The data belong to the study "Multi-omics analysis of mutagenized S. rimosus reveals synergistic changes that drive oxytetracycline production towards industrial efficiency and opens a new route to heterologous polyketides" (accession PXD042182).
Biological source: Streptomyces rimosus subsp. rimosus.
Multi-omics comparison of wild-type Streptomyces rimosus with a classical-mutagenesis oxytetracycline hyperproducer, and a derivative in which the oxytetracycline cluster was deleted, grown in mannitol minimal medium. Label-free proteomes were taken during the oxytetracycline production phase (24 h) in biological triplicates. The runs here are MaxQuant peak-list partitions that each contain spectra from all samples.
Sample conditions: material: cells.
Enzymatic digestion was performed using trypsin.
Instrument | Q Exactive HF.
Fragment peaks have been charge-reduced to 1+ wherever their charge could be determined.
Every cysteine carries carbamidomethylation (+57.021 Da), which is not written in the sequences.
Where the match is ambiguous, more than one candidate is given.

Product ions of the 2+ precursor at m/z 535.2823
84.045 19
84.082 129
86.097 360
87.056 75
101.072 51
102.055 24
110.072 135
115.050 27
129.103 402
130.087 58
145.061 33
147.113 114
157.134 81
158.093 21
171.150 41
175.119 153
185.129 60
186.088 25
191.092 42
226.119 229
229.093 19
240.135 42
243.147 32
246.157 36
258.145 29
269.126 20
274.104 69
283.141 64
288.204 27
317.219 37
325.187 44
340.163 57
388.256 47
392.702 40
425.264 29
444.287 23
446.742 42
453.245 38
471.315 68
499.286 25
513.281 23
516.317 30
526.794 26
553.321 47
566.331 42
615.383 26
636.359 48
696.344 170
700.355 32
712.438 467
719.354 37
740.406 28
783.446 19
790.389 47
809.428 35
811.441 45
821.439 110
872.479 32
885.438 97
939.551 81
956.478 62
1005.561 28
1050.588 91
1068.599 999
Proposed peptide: LAGQM[+15.9949]QHLR [very high]
PTMs: oxidation on M5; Theoretical neutral mass: 1068.5498 Da; Mass error: +0.2 ppm; Bonds covered: 7 of 8; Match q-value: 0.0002; Taxon: Streptomyces rimosus
Assigned peaks: immonium Q-NH3 84.045 | immonium L/I 86.097 | immonium Q 101.072 | immonium H 110.072 | a2 157.134 | y1-NH3 158.093 | y1 175.119 | b2 185.129 | y2 288.204 | y3 425.264 | b5-CH4SO 453.245 | y4 553.321 | y5-CH4SO 636.359 | y5 700.355 | y7-CH4SO 821.439 | y7 885.438 | y8 956.478